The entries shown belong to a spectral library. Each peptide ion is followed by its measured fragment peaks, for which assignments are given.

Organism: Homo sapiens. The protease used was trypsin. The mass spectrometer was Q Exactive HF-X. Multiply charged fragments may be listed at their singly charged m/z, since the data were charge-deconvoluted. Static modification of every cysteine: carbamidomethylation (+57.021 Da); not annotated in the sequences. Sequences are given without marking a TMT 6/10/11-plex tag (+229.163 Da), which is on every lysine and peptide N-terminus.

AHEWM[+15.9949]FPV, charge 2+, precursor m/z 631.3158
[
101.07;4,
102.05;6 <immonium E>,
110.07;30 <immonium H>,
120.08;30 <immonium F>,
136.08;16,
156.12;3,
158.09;3,
158.14;3,
159.09;29 <immonium W>,
169.10;3,
169.13;5,
173.15;15,
175.12;12,
175.16;6,
176.16;15,
176.17;4,
185.09;3,
186.15;4,
188.16;5,
197.13;3 <y(2)-H2O+>,
213.09;3,
215.14;84 <y(2)+>,
217.13;6 <int FP-CO>,
230.17;100 <tag ion>,
245.13;4 <int FP>,
248.18;10,
284.16;12,
301.21;8 <b(1)+>,
312.67;6,
315.26;4,
318.67;6,
343.25;5,
361.21;4,
362.21;4 <y(3)+>,
368.19;4 <b(4)-H2O++>,
376.28;17,
386.19;4,
386.26;3,
392.19;3,
410.27;4 <a(2)+>,
438.27;23 <b(2)+>,
473.12;14,
473.33;17,
476.13;9,
478.25;6,
480.81;3,
487.31;7,
539.31;6 <a(3)+>,
543.37;3,
567.31;51 <b(3)+>,
588.36;6,
679.34;4,
707.37;7,
707.38;14,
725.39;30 <a(4)+>,
753.39;67 <b(4)+>,
771.37;3,
836.43;33 <b(5)-CH4SO+>,
844.44;4,
900.42;39 <b(5)+>,
955.50;7,
1103.67;4,
1203.68;4,
1261.79;24
]
Assignment confidence: 99%

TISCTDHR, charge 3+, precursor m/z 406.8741
[
108.06;5,
110.07;100 <immonium H>,
112.09;6 <immonium R-NH3>,
116.02;6,
116.07;4,
133.04;27 <immonium C(cam)>,
136.05;7,
136.08;5,
156.08;6,
156.59;7 <y(2)++>,
157.11;4 <y(1)-H2O+>,
158.09;9 <y(1)-NH3+>,
165.62;4,
173.15;4,
175.12;61 <y(1)+>,
181.11;8,
208.66;9,
209.10;9,
213.87;9,
217.08;4,
227.63;4,
230.17;79 <tag ion>,
252.15;8,
273.21;10,
277.15;6,
287.19;4,
294.17;6 <y(2)-H2O+>,
295.15;12 <y(2)-NH3+>,
303.22;5 <a(1)+>,
312.18;75 <y(2)+>,
313.24;4,
330.27;6,
331.22;32 <b(1)+>,
345.20;51,
348.24;5,
366.19;4,
376.28;4,
383.22;18,
388.24;17,
416.23;31,
416.31;7 <a(2)+>,
426.29;4 <b(2)-H2O+>,
427.21;6 <y(3)+>,
444.30;31 <b(2)+>,
482.26;10,
482.28;13,
499.28;4,
507.29;4,
513.32;12 <b(3)-H2O+>,
523.28;4,
525.30;89,
528.25;8 <y(4)+>,
531.33;15 <b(3)+>,
551.28;54,
572.32;5,
600.32;7,
611.33;5,
614.29;11,
642.29;5,
688.28;4 <y(5)+>,
698.36;9,
995.57;5,
1055.62;10,
1081.60;18
]
Assignment confidence: 99%

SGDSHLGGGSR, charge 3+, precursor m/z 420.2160
[
110.07;100 <immonium H>,
112.09;7 <immonium R-NH3>,
115.09;6,
116.07;4,
140.08;5,
158.09;11 <y(1)-NH3+>,
167.09;2,
171.14;31,
175.12;27 <y(1)+>,
179.09;3,
179.65;3,
184.10;6,
193.65;3,
197.10;5 <int SH-CO>,
213.76;15,
223.17;7,
225.10;10 <int SH>,
230.17;12 <tag ion>,
245.12;4 <y(2)-NH3+>,
255.15;11,
257.15;5,
272.17;11,
280.19;3,
302.15;5 <y(3)-NH3+>,
302.21;3,
334.17;6,
343.21;12,
374.22;3 <b(2)+>,
376.20;7 <y(4)+>,
416.19;7 <y(5)-NH3+>,
433.22;65 <y(5)+>,
444.28;3,
449.76;3,
458.28;3,
489.25;61 <b(3)+>,
546.30;39 <y(6)+>,
546.38;7,
548.29;10 <a(4)+>,
558.27;8 <b(4)-H2O+>,
571.32;2,
576.28;47 <b(4)+>,
628.34;3,
685.35;26 <a(5)+>,
685.36;6,
705.45;17,
713.34;12 <b(5)+>,
816.52;8,
870.53;5,
873.45;3,
888.54;12,
916.53;21,
959.58;6,
969.56;3,
987.57;10,
1002.59;22,
1102.61;20,
1114.69;12,
1140.71;5,
1158.72;89,
1214.71;7,
1228.72;2,
1240.72;9,
1258.74;82,
1258.80;7
]
Assignment confidence: 99%